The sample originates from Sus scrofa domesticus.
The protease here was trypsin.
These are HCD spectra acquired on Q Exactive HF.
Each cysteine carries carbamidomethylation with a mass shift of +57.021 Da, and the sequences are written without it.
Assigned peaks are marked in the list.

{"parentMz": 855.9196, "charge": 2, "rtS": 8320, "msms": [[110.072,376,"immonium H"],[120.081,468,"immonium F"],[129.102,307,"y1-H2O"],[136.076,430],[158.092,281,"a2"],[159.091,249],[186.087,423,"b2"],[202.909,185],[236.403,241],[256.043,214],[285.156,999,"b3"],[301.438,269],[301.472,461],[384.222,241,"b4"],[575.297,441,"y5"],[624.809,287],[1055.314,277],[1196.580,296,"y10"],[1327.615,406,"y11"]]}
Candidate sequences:
1) NAVVMFETMIGHSFK [90%]
Modifications: none; Calculated monoisotopic mass: 1709.8269 Da; Precursor mass error: -1.3 ppm; Cleavages seen: 5 of 14; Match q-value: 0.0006; Stretches of unproven order: N1-A2, F6-I10, G11-K15